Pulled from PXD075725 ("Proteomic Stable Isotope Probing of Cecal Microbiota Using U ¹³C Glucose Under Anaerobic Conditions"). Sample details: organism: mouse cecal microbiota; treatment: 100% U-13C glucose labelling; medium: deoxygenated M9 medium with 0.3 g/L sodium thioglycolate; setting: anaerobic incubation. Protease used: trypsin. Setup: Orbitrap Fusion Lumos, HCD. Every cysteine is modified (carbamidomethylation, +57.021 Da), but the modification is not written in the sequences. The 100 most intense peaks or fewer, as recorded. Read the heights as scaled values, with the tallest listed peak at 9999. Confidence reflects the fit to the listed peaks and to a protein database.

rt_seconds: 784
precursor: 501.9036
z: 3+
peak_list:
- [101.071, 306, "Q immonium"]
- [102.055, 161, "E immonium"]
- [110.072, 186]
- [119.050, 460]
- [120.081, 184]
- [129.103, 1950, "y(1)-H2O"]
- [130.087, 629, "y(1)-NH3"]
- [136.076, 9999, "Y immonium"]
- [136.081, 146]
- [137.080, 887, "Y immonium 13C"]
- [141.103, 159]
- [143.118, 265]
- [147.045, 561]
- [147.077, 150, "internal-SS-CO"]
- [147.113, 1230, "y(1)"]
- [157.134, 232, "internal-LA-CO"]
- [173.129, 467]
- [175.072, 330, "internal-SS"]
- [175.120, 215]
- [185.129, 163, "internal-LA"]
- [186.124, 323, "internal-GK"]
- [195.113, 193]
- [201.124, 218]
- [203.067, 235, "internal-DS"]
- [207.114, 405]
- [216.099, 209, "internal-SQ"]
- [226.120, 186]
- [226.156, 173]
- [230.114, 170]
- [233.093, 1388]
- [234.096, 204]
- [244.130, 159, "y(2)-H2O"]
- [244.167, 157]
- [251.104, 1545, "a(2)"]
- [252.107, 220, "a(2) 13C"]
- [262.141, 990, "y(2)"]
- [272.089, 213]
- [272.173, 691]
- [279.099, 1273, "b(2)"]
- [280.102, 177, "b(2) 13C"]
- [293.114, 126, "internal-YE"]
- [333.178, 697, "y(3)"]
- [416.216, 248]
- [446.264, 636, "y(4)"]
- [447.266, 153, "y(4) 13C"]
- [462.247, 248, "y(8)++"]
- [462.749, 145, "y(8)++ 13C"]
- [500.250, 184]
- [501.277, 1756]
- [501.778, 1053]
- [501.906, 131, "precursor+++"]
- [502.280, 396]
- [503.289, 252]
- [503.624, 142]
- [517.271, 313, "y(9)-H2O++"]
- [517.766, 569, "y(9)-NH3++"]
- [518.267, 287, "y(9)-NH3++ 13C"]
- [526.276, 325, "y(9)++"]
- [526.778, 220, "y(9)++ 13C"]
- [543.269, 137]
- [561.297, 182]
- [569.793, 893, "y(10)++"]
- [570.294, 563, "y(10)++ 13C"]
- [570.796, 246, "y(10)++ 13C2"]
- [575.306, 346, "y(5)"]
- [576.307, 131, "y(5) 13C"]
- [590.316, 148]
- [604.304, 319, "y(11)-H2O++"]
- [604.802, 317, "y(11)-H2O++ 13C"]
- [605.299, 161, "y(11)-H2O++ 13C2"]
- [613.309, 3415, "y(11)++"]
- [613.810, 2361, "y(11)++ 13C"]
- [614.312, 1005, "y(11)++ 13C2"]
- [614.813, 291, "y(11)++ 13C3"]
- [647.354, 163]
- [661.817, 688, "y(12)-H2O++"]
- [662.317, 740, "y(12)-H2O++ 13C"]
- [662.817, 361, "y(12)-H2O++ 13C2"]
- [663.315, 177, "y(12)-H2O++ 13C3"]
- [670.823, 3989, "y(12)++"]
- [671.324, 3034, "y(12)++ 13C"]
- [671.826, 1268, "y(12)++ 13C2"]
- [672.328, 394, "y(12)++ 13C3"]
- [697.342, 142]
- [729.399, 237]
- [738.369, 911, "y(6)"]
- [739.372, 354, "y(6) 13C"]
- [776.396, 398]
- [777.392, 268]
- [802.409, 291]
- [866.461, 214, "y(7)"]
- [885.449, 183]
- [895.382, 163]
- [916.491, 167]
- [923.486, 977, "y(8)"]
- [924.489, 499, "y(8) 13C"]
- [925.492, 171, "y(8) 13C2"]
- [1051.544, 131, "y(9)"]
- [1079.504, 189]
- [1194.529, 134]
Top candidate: YDSSQGKYELADK
Estimated probability: 0.99
Close rivals: nothing close
Monoisotopic mass: 1502.6889 Da
Bond coverage: 12 of 12
Neutral mass: 1502.689 Da